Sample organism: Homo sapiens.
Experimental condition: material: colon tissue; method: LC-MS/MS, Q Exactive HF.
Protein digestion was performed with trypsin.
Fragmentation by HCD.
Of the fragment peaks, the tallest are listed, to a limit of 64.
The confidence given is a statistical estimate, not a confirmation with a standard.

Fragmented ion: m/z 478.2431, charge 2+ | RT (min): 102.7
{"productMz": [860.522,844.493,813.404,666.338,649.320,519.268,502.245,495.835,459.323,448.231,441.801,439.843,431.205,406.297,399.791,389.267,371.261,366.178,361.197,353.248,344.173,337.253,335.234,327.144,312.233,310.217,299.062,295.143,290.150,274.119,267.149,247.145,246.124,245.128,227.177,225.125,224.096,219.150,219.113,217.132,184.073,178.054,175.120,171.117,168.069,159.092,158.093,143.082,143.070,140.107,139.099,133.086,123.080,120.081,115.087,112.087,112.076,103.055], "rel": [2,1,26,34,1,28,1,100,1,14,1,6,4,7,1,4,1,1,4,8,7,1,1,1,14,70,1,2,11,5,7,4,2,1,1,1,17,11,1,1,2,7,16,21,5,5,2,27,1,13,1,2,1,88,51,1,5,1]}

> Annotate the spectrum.
112.09 [imm(R-17)], 115.09 [a(1)], 120.08 [imm(F)], 143.08 [b(1)], 158.09 [y(1)-17], 159.09 [imm(W)], 175.12 [y(1)], 219.11 [FA internal], 246.12 [SW-28 internal], 267.15 [FF-28 internal], 274.12 [SW internal], 290.15 [b(2)], 295.14 [FF internal], 344.17 [y(2)-17], 361.20 [y(2)], 431.21 [y(3)-17], 448.23 [y(3)], 502.25 [y(4)-17], 519.27 [y(4)], 666.34 [y(5)], 813.40 [y(6)]

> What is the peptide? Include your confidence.
(+43.01)-VFFASWR
Confidence: secure, 99%